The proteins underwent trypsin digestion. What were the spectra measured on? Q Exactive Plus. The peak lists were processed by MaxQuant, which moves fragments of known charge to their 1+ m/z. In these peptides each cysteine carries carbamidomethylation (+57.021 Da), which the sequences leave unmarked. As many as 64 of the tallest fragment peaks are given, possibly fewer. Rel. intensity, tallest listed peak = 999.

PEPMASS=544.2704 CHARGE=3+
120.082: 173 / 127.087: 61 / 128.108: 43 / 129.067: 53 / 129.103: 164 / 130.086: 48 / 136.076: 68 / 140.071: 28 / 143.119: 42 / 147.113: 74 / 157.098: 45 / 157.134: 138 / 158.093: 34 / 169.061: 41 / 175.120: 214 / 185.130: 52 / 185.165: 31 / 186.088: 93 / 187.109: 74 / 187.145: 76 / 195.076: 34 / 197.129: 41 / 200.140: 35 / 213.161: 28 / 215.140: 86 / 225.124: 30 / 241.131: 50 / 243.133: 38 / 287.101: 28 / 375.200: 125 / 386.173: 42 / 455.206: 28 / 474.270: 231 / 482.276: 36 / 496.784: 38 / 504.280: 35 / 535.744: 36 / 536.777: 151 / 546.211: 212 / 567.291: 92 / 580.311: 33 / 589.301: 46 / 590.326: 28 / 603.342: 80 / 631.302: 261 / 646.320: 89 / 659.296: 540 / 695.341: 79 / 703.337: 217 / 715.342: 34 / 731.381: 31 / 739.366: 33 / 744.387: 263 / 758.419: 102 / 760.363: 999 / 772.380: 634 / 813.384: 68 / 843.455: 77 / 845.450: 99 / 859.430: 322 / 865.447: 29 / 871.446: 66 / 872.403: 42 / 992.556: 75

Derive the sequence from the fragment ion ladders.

Precursor m/z 544.2704 at 3+ works out to 1629.789 Da neutral mass.

With water plus a proton (19.018) as the starting point, the y ladder from the C-terminus reads:
y1 175.120: +156.102 = R
y3 375.200: +200.080 = tentatively A + E, order unknown
y4 474.270: +99.070 = V
y5 589.301: +115.031 = D
y6 646.320: +57.019 = G
y7 703.337: +57.017 = G
y8 760.363: +57.026 = G
y9 859.430: +99.067 = V
What is left from the last y ion to MH+: 771.37 = unidentified residues

Reading the b ions from the N-terminus, with a proton (1.007) as the start:
b(n) 546.211: +545.204 = unidentified residues
b(n) 659.296: +113.085 = L/I
b(n) 772.380: +113.084 = L/I
b(n) 871.446: +99.066 = V

So far the sequence reads [545.204 Da]LLVGGGDV[200.080 Da]R, with masses in place of the unread parts. L = Leu or Ile.

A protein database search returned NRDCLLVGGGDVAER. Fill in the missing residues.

NRDC[+57.0215] accounts for the 545.204 gap (calc. 545.202).
AE accounts for the 200.080 gap (calc. 200.080).
Whole peptide: calculated 1629.789 Da, measured 1629.789.

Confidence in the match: 99%
What each peak is: [(129.103, "int. VG-CO"), (157.098, "int. VG"), (158.093, "y1-NH3"), (175.120, "y1"), (185.165, "int. LV-CO"), (213.161, "int. LV"), (287.101, "int. GGGD"), (375.200, "y3"), (474.270, "y4"), (546.211, "b4"), (589.301, "y5"), (631.302, "a5"), (646.320, "y6"), (659.296, "b5"), (703.337, "y7"), (744.387, "a6"), (760.363, "y8"), (772.380, "b6"), (843.455, "a7"), (859.430, "y9"), (871.446, "b7")]